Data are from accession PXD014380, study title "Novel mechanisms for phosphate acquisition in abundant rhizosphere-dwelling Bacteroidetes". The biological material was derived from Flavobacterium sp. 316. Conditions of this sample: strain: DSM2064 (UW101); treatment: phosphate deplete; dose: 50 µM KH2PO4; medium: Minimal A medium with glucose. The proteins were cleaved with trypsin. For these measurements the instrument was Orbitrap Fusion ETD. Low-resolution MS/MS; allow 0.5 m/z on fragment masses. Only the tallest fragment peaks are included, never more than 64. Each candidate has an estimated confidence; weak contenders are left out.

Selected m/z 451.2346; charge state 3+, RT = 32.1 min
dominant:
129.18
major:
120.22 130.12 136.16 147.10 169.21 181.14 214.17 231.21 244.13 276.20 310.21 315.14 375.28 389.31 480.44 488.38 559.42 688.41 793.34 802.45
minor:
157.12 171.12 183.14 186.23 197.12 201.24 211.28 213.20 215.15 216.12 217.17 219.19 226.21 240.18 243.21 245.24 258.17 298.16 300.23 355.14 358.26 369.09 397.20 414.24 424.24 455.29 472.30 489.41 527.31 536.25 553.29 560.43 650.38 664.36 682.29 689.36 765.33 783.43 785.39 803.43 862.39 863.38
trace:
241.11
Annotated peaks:
- 120.22: F immonium
- 129.18: y1-18
- 136.16: Y immonium
- 147.10: y1
- 310.21: y2
- 358.26: b3-17
- 375.28: b3
- 424.24: y3
- 455.29: b4-17
- 472.30: b4
- 536.25: y4-17
- 553.29: y4
- 682.29: y5
- 783.43: y6
ID: KVFPPTEENYK - very strong
Modifications: none
Molecular formula: C63H94N14O19
Precursor error: +0.0 ppm
Intensity explained: 29%
Cleavages seen: 8 of 10
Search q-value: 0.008
Neutral mass: 1350.682 Da